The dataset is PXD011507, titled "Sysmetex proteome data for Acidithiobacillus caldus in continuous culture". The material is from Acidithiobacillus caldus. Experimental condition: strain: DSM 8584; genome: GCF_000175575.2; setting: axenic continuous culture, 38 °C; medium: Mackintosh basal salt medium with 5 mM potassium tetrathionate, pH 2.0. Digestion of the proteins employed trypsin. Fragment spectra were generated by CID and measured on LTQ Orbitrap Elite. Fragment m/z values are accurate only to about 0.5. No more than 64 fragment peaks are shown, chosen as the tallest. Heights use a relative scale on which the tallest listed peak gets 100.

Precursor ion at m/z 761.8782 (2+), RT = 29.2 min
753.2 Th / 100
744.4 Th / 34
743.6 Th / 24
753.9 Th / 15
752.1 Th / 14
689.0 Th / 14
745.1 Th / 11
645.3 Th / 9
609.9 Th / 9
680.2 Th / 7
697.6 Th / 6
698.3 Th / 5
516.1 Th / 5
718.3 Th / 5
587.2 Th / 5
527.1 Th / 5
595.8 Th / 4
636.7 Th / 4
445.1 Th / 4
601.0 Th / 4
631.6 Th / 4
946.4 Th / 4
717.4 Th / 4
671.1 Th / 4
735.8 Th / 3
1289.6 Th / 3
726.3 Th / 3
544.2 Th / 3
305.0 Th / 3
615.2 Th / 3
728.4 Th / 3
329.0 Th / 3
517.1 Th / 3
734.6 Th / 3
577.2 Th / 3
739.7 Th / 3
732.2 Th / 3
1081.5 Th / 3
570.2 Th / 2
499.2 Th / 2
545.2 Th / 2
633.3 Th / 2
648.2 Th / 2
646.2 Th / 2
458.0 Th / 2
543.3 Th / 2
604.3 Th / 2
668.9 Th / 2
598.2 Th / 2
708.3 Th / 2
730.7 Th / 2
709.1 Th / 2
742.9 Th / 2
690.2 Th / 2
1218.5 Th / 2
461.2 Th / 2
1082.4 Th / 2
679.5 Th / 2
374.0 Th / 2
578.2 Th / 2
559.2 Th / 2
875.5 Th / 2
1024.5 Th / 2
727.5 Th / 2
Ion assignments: 753.2 [p-H2O++], 689.0 [b13++ or y13-H2O++], 645.3 [b12++], 609.9 [b11++], 946.4 [y10], 1289.6 [b12], 305.0 [y3], 728.4 [y8], 577.2 [b4], 1081.5 [b10], 570.2 [y6], 499.2 [y5], 648.2 [b5], 1082.4 [b10 isotope], 559.2 [b4-H2O], 1024.5 [b9]
Assignment: QRYEAFGTAGHASK (prob. 99%)
Mods: none
Error: +6.2 ppm
Bonds covered: 8 of 13
Source protein: Fructose-1,6-bisphosphate aldolase (BAE27_14750, A0A1E7YIX5)
Protein positions: 318-331
Organism: Acidithiobacillus caldus
Observed mass: 1521.742 Da
Order not shown by the fragments: Q1-E4, G7-T8, S13-K14